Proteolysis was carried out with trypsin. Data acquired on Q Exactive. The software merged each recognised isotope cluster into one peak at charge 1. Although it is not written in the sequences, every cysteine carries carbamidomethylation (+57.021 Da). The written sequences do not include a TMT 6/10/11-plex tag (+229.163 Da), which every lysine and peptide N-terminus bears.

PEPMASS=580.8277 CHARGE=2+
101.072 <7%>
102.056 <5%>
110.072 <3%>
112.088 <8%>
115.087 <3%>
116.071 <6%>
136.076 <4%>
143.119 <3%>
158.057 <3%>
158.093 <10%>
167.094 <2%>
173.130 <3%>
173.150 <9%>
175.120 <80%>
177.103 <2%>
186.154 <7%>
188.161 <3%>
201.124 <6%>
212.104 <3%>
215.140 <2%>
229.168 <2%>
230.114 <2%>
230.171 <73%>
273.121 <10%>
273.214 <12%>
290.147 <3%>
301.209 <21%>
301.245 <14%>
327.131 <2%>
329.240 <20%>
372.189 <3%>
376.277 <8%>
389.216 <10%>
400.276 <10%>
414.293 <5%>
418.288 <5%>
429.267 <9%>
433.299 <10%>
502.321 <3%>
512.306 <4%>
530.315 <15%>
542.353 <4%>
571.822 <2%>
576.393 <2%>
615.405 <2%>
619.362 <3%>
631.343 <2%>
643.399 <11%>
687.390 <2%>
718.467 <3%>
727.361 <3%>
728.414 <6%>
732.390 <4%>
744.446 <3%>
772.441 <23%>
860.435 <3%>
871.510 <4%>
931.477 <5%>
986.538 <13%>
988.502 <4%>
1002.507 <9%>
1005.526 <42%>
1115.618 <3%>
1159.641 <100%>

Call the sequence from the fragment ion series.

Precursor record: m/z 580.8277 | charge 2+ | neutral mass 1159.641 Da.

y series, reading in from the C-terminus, initial value water plus a proton (19.018):
y1 175.120: +156.102 = R
y2 290.147: +115.027 = D
y3 389.216: +99.069 = V
y5 631.343: +242.127 = a gap (could be E + L/I, in either order)
y6 732.390: +101.047 = T
Last y -> MH+ (whole peptide): 428.26 = a gap (could be A + Q, after taking off the terminal +229.16, in either order)

Beginning at a proton (1.007), read the b ions from the N-terminus:
b1 301.209: +300.202 = A with the terminal +229.16
b2 429.267: +128.058 = Q
b3 530.315: +101.048 = T
b4 643.399: +113.084 = L/I
b5 772.441: +129.042 = E
b6 871.510: +99.069 = V
b7 986.538: +115.028 = D
Delta (MH+ - H2O - last b): 156.10 = R

Matched to AQTLEVDR, 1159.640 Da calc. Caveat: nothing in these steps tells L from I.

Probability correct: 0.99
Ions assigned:
175.12 y1
290.15 y2
389.22 y3
631.34 y5
732.39 y6
301.21 b1
429.27 b2
530.32 b3
643.40 b4
772.44 b5
871.51 b6
986.54 b7
158.09 y1-NH3
273.12 y2-NH3
372.19 y3-NH3
512.31 b3-H2O
273.21 a1
502.32 a3
615.41 a4
744.45 a5
571.82 prec-H2O++
101.07 Imm-Q
102.06 Imm-E
112.09 Imm-R-NH3
230.17 whole tag